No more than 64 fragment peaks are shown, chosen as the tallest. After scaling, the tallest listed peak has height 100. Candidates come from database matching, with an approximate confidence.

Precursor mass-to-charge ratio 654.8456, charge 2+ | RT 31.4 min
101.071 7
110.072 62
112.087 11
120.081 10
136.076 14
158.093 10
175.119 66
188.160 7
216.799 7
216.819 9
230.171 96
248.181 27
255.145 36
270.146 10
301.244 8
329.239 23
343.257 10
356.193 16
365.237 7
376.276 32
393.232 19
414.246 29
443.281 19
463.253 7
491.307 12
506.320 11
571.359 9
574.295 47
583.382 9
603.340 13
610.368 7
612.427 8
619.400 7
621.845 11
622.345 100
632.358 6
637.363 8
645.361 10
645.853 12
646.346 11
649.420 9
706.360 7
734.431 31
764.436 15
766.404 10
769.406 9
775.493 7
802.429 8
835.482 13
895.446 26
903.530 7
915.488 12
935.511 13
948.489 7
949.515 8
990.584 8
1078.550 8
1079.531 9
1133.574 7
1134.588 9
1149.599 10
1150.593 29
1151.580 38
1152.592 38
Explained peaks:
112.09: Imm-R-17
136.08: Imm-Y
158.09: y1-17
175.12: y1
230.17: tag ion
414.25: y4
603.34: b3
706.36: y6
766.40: b4
895.45: b5
948.49: y8
1134.59: b8
ID: [+229.1629]-MLEYEPAAR - 99%
Theoretical neutral mass: 1307.6747 Da
Mass error: +1.5 ppm
Intensity explained: 26%
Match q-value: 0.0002
Source protein: dual-specificity kinase (Dyrk1b, A0A8I5ZP97)
Taxon: Rattus norvegicus
Measured neutral mass: 1307.677 Da
Order taken from the database: L2-E3, P6-A8
Looks chimeric with: [+229.1629]-YLLDSNPTR [z=2] - b2 506.32, y5 574.30, b3 619.40, b4 734.43, y8 915.49, b6 935.51

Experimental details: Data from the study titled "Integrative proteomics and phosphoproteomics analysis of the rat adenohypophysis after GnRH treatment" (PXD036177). Species sampled: Rattus norvegicus. Sample conditions: material: adenohypophysis; multiplexed conditions: negative control and GnRH (gonadorelin) treated. Peptides were produced with trypsin as the protease. Instrument used: Q Exactive HF. Fragmentation used: HCD.